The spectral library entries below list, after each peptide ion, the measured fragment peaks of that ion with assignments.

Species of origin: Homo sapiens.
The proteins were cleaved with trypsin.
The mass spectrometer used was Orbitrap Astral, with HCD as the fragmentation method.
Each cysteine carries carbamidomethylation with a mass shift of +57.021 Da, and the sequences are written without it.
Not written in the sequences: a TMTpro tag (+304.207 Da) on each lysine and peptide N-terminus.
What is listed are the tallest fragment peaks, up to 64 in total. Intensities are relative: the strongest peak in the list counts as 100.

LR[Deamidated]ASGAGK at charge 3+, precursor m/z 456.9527
(110.071, 13),
(113.070, 19),
(114.055, 5),
(115.086, 14),
(141.065, 5),
(145.060, 9) [internal-SG],
(159.091, 10),
(166.062, 5),
(222.102, 8),
(226.162, 7) [y1++],
(230.169, 19),
(252.111, 8),
(266.692, 6),
(281.123, 7),
(290.193, 6) [y3++],
(293.204, 11),
(305.214, 12) [whole tag],
(330.720, 5),
(335.717, 6),
(349.711, 12),
(358.717, 8) [b4-NH3++],
(364.223, 17),
(365.233, 15),
(373.231, 8),
(378.221, 12),
(385.737, 11),
(387.227, 8) [b5-NH3++],
(390.308, 10) [a1+],
(417.312, 8),
(418.297, 32) [b1+],
(435.267, 5),
(435.325, 31),
(451.318, 20) [y1+],
(466.533, 10),
(475.320, 13),
(503.953, 5),
(507.496, 8),
(508.341, 100) [y2+],
(514.303, 6),
(521.968, 9),
(532.377, 12),
(540.295, 6),
(558.357, 27) [b2-NH3+],
(575.385, 13) [b2+],
(575.818, 5),
(579.376, 9) [y3+],
(589.347, 10),
(601.398, 5),
(629.392, 16) [b3-NH3+],
(630.361, 35),
(632.883, 5),
(636.400, 16) [y4+],
(644.884, 8),
(646.421, 7) [b3+],
(661.402, 6),
(678.345, 5),
(684.362, 6),
(685.930, 6),
(698.415, 9),
(723.428, 6) [y5+],
(755.437, 7),
(773.445, 19) [b5-NH3+],
(790.475, 11) [b5+],
(1074.744, 6)
Estimated confidence: 90%

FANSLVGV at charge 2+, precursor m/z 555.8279
(120.081, 21) [imm(F)],
(157.096, 22) [y2-H2O+],
(175.107, 48) [y2+],
(207.643, 31),
(249.128, 15),
(305.218, 19),
(339.697, 19),
(348.701, 14),
(353.697, 22),
(364.719, 15),
(367.182, 14),
(377.201, 19),
(395.737, 15),
(400.210, 18),
(418.298, 22),
(423.742, 15),
(438.243, 15),
(448.219, 16),
(451.319, 25),
(452.282, 40) [b1+],
(452.329, 20),
(459.150, 14),
(463.281, 19),
(467.801, 16),
(493.278, 17),
(493.323, 27),
(523.320, 34) [b2+],
(531.378, 15),
(553.836, 17),
(577.632, 21),
(592.328, 14),
(618.419, 30),
(627.222, 15),
(628.659, 40),
(637.362, 63) [b3+],
(647.401, 19),
(650.065, 25),
(688.046, 29),
(694.872, 32),
(694.904, 14),
(696.397, 37) [a4+],
(706.382, 57) [b4-H2O+],
(718.418, 27),
(721.134, 19),
(724.396, 100) [b4+],
(726.424, 18),
(737.354, 23),
(754.899, 14),
(762.406, 15),
(776.396, 15),
(800.203, 59),
(819.226, 91),
(820.943, 88),
(837.477, 44) [b5+],
(849.516, 15),
(854.943, 25),
(855.484, 67),
(903.254, 16),
(911.079, 41),
(950.532, 21),
(991.491, 28),
(1072.800, 38),
(1183.625, 29),
(1465.633, 14)
Estimated confidence: 99%

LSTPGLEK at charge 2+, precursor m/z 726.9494
(110.071, 28),
(120.080, 49),
(140.364, 8),
(230.170, 14),
(233.179, 7),
(249.206, 8),
(305.214, 54) [whole tag],
(323.225, 13),
(349.222, 10),
(358.553, 12),
(358.888, 8),
(378.258, 11),
(388.286, 13),
(390.302, 46) [a1+],
(397.207, 12) [internal-PGLE],
(418.298, 61) [b1+],
(435.247, 10),
(451.319, 54) [y1+],
(473.301, 24),
(473.816, 10),
(487.319, 19) [b2-H2O+],
(492.726, 9),
(501.739, 12),
(504.316, 9),
(505.330, 52) [b2+],
(519.330, 11),
(537.328, 12),
(537.363, 16),
(547.967, 10),
(548.371, 17),
(550.843, 10),
(560.374, 14),
(572.845, 18),
(578.380, 24) [a3+],
(580.364, 35) [y2+],
(582.987, 10),
(588.370, 21) [b3-H2O+],
(606.379, 50) [b3+],
(618.357, 12),
(629.891, 10),
(649.370, 14),
(685.413, 7) [b4-H2O+],
(692.397, 13),
(718.934, 11),
(750.471, 32) [y4+],
(760.455, 12) [b5+],
(767.869, 10),
(779.935, 7),
(847.520, 100) [y5+],
(873.543, 12) [b6+],
(888.425, 8),
(948.576, 11) [y6+],
(999.594, 10),
(1002.583, 25) [b7+],
(1012.482, 8),
(1035.598, 45) [y7+],
(1148.681, 10),
(1175.619, 9),
(1223.733, 9),
(1291.744, 28),
(1292.754, 34),
(1294.758, 32),
(1297.776, 44),
(1366.714, 7)
Estimated confidence: 99%